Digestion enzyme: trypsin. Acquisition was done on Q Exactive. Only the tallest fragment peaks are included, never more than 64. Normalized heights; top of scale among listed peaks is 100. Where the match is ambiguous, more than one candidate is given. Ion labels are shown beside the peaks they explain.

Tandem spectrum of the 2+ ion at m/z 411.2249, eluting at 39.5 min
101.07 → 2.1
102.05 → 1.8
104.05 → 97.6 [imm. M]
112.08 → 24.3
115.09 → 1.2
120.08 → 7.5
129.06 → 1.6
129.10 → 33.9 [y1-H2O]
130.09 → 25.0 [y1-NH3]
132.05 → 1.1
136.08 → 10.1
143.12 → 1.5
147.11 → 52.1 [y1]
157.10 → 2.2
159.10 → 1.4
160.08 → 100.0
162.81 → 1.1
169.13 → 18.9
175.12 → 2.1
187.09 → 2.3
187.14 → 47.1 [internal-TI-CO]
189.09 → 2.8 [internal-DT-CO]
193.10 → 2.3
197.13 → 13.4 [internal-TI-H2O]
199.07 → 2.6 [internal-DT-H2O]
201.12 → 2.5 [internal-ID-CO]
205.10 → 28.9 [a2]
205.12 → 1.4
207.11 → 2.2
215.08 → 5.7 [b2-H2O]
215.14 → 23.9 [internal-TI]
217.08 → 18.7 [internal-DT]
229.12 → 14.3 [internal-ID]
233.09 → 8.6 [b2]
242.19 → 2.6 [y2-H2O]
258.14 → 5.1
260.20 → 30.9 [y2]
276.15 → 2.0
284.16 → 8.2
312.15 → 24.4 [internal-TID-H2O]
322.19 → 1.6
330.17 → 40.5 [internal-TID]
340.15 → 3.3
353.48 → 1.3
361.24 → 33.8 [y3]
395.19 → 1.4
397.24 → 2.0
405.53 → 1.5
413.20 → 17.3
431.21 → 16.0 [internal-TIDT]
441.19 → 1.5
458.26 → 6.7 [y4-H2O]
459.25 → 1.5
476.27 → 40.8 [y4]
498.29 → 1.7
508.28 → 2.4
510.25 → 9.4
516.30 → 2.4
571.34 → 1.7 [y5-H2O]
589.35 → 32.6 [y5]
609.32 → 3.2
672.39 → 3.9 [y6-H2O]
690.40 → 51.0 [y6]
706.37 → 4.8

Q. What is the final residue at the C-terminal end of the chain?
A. Lysine, written K.

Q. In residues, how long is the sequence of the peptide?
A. Peptide length = 7 residues.

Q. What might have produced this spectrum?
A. MTIDTLK (99%)

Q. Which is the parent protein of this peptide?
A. Phosphoenolpyruvate carboxykinase [GTP] (pckG, A0AA87NJW4, Treponema medium), residues 1 to 7.

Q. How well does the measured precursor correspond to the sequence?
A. The calculated m/z is 411.2255, so the error is -1.5 ppm.

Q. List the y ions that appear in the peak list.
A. y1, y2, y3, y4, y5 and y6.

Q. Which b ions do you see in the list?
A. b2.